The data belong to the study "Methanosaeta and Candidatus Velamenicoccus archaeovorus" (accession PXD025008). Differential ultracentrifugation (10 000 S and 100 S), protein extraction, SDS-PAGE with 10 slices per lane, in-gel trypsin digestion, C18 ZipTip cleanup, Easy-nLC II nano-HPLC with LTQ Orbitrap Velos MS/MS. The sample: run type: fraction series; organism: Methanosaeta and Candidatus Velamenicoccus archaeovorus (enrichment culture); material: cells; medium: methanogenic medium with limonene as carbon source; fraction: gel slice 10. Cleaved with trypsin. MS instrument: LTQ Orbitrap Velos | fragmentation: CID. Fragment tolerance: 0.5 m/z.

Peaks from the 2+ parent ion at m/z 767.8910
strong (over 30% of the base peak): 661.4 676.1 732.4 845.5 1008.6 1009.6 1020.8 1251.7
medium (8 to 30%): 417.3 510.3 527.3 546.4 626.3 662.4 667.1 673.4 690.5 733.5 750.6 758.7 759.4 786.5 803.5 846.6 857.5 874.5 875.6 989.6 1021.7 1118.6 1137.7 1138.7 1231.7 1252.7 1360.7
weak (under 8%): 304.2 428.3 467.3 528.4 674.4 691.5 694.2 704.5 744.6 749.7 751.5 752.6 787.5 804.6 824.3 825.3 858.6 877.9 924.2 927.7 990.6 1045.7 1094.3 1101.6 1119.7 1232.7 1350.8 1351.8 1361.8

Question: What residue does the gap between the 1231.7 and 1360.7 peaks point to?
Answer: A difference of 129.0 is observed; it matches glutamate (E), residue mass 129.0.

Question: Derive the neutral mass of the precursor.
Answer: Multiplying (m/z − 1.00728) by 2 gives a neutral mass of 1533.767 Da.

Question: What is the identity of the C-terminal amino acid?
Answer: It is arginine (R).

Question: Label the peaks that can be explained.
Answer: 304.2 -> y2, 417.3 -> y3, 546.4 -> y4, 661.4 -> y5, 732.4 -> y6, 845.5 -> y7, 1008.6 -> y8, 1137.7 -> y9, 1251.7 -> y10, 1350.8 -> y11, 676.1 -> y11²⁺, 527.3 -> b5, 690.5 -> b6, 803.5 -> b7, 874.5 -> b8, 989.6 -> b9, 1118.6 -> b10, 1231.7 -> b11, 1360.7 -> b12, 667.1 -> y11-H2O²⁺, 510.3 -> b5-NH3, 673.4 -> b6-NH3, 786.5 -> b7-NH3, 857.5 -> b8-NH3, 1101.6 -> b10-NH3, 662.4 -> y5 iso1, 674.4 -> b6-NH3 iso1, 691.5 -> b6 iso1, 733.5 -> y6 iso1, 787.5 -> b7-NH3 iso1, 804.6 -> b7 iso1, 846.6 -> y7 iso1, 858.6 -> b8-NH3 iso1, 875.6 -> b8 iso1, 1009.6 -> y8 iso1, 1138.7 -> y9 iso1, 1232.7 -> b11 iso1, 1252.7 -> y10 iso1, 1351.8 -> y11 iso1, 1361.8 -> b12 iso1

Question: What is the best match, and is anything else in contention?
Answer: ALVNEYLADELER
Conf.: very high, 99%

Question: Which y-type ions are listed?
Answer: y2, y3, y4, y5, y6, y7, y8, y9, y10 and y11.

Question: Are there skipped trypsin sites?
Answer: No missed cleavages.

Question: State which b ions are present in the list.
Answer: b5, b6, b7, b8, b9, b10, b11 and b12.